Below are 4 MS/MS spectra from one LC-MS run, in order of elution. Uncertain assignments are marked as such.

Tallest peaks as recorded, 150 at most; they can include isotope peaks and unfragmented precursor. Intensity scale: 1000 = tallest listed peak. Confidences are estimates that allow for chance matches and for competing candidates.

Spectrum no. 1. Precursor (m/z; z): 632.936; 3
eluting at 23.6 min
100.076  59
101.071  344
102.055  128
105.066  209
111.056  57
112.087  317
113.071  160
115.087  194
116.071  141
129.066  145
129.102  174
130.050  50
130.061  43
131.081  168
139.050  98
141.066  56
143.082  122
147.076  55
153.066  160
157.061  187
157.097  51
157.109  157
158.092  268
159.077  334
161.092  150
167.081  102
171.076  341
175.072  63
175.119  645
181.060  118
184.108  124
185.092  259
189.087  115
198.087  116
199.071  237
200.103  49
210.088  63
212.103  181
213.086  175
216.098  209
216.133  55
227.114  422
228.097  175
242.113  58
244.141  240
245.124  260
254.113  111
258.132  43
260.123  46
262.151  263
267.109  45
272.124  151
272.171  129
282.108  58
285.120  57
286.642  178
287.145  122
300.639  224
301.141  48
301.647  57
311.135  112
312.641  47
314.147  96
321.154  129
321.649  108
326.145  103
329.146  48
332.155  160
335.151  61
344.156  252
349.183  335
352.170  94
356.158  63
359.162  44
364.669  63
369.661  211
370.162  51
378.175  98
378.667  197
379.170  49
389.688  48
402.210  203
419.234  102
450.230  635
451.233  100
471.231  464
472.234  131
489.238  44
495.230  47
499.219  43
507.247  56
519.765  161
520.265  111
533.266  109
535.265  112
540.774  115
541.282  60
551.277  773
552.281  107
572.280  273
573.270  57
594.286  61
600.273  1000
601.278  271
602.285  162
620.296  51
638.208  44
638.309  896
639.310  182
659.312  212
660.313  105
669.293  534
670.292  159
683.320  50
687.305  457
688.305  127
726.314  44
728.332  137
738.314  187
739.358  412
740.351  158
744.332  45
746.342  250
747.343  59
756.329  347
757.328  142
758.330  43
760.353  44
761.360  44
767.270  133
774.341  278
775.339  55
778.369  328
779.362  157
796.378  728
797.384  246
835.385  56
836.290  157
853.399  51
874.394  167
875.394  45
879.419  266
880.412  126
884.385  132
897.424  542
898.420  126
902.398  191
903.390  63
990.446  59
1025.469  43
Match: SRTGS[+79.9663]ESSQTGTSTTSSR
Confidence: moderate, 80%
Close rivals: SRTGSES[+79.9663]SQTGTSTTSSR (very weak, 15%)
Protein's organism: Homo sapiens
Precursor neutral mass: 1895.786 Da
Fragment annotation under the best match: 101.071 = imm(Q); 102.055 = imm(E); 112.087 = imm(R-NH3); 131.081 = int(TG-CO); 141.066 = int(TG-H2O); 147.076 = int(SS-CO); 157.061 = int(SS-H2O); 157.109 = y1-H2O; 158.092 = y1-NH3; 159.077 = int(TG); 161.092 = int(TS-CO); 171.076 = int(TS-H2O); 175.072 = int(SS); 175.119 = y1; 189.087 = int(TS); 198.087 = int(SQ-H2O); 216.098 = int(SQ); 227.114 = b2-NH3; 242.113 = int(TGT-H2O); 244.141 = b2; 245.124 = y2-NH3; 260.123 = int(TGT); 262.151 = y2; 300.639 = b6-H3PO4(2+); 301.141 = b6-H3PO4(2+) iso1; 332.155 = y3-NH3; 344.156 = b7-H3PO4(2+); 349.183 = y3; 389.688 = y8-H2O(2+); 402.210 = b4; 450.230 = y4; 451.233 = y4 iso1; 471.231 = b5-H3PO4; 472.234 = b5-H3PO4 iso1; 533.266 = y5-H2O; 551.277 = y5; 552.281 = y5 iso1; 600.273 = y12(2+); 620.296 = y6-H2O; 638.309 = y6; 639.310 = y6 iso1; 687.305 = b7-H3PO4; 688.305 = b7-H3PO4 iso1; 739.358 = y7; 767.270 = b7-H2O; 774.341 = b8-H3PO4; 775.339 = b8-H3PO4 iso1; 778.369 = y8-H2O; 796.378 = y8; 797.384 = y8 iso1; 879.419 = y9-H2O; 897.424 = y9; 898.420 = y9 iso1; 902.398 = b9-H3PO4

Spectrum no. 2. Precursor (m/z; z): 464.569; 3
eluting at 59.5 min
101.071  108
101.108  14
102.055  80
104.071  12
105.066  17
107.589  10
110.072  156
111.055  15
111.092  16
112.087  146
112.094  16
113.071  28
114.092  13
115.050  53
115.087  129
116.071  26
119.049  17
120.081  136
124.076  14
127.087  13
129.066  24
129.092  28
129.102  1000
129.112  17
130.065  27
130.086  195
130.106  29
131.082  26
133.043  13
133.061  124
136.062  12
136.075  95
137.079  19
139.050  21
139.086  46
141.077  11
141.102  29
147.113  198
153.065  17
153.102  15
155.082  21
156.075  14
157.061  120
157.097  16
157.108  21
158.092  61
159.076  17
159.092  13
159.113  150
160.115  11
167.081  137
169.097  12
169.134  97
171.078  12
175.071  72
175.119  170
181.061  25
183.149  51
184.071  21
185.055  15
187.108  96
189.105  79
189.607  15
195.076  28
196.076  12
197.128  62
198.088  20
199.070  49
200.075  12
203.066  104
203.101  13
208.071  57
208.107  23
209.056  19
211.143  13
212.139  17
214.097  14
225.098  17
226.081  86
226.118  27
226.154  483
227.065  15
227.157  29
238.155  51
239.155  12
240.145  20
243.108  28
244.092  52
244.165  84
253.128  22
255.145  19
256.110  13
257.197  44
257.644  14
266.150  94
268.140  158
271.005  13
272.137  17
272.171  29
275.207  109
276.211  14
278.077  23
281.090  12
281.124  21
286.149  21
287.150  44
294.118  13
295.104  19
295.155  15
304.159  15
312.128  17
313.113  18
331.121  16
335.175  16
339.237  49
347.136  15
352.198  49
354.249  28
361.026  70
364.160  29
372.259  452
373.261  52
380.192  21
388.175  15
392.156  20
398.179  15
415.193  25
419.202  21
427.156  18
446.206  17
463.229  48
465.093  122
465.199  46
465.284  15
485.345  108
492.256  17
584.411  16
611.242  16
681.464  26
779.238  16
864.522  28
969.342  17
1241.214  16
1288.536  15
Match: VSDQNS[+79.9663]PVLPKK
Confidence: very strong, 98%
PTMs: phosphorylation on S6
Cleavages seen: 7 of 11
Protein's organism: Homo sapiens
Precursor neutral mass: 1390.685 Da
Fragment annotation: 101.071 = imm(Q); 101.108 = imm(K); 129.102 = y1-H2O; 130.086 = y1-NH3; 147.113 = y1; 159.113 = a2; 160.115 = a2 iso1; 169.097 = b2-H2O; 187.108 = b2; 257.197 = y2-H2O; 275.207 = y2; 276.211 = y2 iso1; 354.249 = y3-H2O; 372.259 = y3; 373.261 = y3 iso1; 485.345 = y4; 584.411 = y5; 681.464 = y6; 864.522 = y8-H3PO4

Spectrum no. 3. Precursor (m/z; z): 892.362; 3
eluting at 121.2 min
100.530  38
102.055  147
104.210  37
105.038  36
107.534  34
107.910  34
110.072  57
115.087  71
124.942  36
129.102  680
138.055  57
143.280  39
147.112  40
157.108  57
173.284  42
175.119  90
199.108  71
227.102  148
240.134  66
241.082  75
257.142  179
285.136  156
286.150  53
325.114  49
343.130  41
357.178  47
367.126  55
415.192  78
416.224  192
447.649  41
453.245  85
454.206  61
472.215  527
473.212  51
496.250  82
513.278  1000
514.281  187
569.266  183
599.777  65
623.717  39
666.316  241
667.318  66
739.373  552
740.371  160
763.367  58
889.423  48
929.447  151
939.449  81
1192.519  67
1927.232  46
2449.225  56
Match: REEGPPPPS[+79.9663]PDGASS[+79.9663]DAEPEPPSGR
Confidence: weak, 60%
Close rivals: REEGPPPPS[+79.9663]PDGAS[+79.9663]SDAEPEPPSGR (weak, 40%)
Protein's organism: Homo sapiens
Precursor neutral mass: 2674.064 Da
Fragment annotation under the best match: 102.055 = imm(E); 157.108 = y1-H2O; 175.119 = y1; 199.108 = int(EP-CO); 227.102 = int(EP); 257.142 = y5(2+); 285.136 = b5(2+); 286.150 = b2; 415.192 = b3; 416.224 = y4; 454.206 = b4-H2O; 472.215 = b4; 496.250 = y5-NH3; 513.278 = y5; 514.281 = y5 iso1; 569.266 = b5; 599.777 = b12-H3PO4(2+); 666.316 = b6; 667.318 = b6 iso1; 739.373 = y7; 740.371 = y7 iso1; 763.367 = b7; 929.447 = b9-H3PO4; 939.449 = y9

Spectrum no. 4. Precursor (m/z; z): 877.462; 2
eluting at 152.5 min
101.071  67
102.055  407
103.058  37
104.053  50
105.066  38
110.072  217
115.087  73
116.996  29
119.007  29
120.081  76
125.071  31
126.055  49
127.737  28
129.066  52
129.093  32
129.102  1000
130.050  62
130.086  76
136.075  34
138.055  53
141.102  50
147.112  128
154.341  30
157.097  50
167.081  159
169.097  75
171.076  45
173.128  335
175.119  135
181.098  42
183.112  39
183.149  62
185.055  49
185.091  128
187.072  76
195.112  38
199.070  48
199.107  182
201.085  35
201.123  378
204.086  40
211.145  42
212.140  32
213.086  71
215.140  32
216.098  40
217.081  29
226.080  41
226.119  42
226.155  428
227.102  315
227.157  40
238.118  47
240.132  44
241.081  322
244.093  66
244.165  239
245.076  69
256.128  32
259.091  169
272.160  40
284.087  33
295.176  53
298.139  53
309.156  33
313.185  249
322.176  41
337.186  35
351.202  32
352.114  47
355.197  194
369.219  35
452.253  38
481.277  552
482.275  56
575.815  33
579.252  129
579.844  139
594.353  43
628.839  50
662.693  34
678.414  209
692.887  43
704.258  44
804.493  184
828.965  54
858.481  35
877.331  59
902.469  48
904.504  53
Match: SLAPEPKEPLIPAS[+79.9663]PK
Confidence: very strong, 99%
PTMs: phosphorylation on S14
Cleavages seen: 7 of 15
Protein's organism: Homo sapiens
Precursor neutral mass: 1752.909 Da
Fragment annotation: 102.055 = imm(E); 103.058 = imm(E) iso1; 129.102 = y1-H2O; 130.086 = y1-NH3; 147.112 = y1; 173.128 = a2; 183.112 = b2-H2O; 201.123 = b2; 226.155 = y2-H2O; 227.157 = y2-H2O iso1; 244.165 = y2; 272.160 = b3; 298.139 = int(APE); 313.185 = y3-H3PO4; 337.186 = int(EPK-H2O); 351.202 = b4-H2O; 355.197 = int(EPK); 452.253 = int(PEPK); 481.277 = y5-H3PO4; 579.252 = y5; 579.844 = y11-H3PO4(2+); 594.353 = y6-H3PO4; 628.839 = y11(2+); 678.414 = int(PKEPLI); 692.887 = y13-H3PO4(2+); 804.493 = y8-H3PO4; 902.469 = y8

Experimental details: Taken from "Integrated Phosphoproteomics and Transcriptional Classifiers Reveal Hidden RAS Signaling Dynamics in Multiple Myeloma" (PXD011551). Species: Homo sapiens. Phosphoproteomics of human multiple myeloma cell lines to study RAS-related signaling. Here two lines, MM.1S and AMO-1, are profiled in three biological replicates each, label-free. Recorded for this sample: health: multiple myeloma; strain: MM.1S; extract: phosphopeptide enrichment (Fe3+-IMAC). Proteins were subjected to digestion with trypsin. MS/MS on Q Exactive Plus, fragmentation by HCD.